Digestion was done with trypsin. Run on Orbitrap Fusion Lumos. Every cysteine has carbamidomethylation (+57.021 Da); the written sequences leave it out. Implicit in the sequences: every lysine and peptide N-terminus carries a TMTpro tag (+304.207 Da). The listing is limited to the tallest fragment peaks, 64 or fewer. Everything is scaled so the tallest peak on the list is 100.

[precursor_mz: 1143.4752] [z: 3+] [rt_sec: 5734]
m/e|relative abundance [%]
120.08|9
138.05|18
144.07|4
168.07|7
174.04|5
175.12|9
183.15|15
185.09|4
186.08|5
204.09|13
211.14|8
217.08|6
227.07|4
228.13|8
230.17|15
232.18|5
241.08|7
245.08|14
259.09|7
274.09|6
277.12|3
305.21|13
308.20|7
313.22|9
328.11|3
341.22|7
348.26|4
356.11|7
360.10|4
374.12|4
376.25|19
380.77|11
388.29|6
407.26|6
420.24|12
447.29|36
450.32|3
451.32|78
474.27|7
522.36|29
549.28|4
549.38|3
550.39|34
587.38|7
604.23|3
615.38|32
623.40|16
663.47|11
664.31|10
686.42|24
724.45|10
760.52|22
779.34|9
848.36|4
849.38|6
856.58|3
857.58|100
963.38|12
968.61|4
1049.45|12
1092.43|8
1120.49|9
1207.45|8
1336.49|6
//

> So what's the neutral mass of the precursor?
The neutral mass is 3427.404 Da, from (m/z − 1.00728) × 3.

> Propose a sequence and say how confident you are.
DEDDS[Phospho]DEDEDDEEEDEFEPPIVK (prob. 99%)

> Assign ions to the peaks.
[(120.08, "immonium F"), (183.15, "internal PI-28"), (211.14, "internal PI"), (217.08, "internal ED-28"), (227.07, "internal ED-18"), (241.08, "internal EE-18"), (245.08, "internal ED"), (259.09, "internal EE"), (277.12, "internal EF"), (305.21, "cleaved tag"), (308.20, "internal PPI"), (356.11, "internal EDE-18"), (360.10, "internal EDD"), (374.12, "internal EDE"), (380.77, "y4(2+)"), (407.26, "internal PPIV"), (420.24, "b1"), (451.32, "y1"), (549.28, "b2"), (550.39, "y2"), (663.47, "y3"), (664.31, "b3"), (760.52, "y4"), (779.34, "b4"), (848.36, "b5-98"), (857.58, "y5"), (963.38, "b6-98"), (968.61, "y6-18"), (1092.43, "b7-98"), (1207.45, "b8-98"), (1336.49, "b9-98")]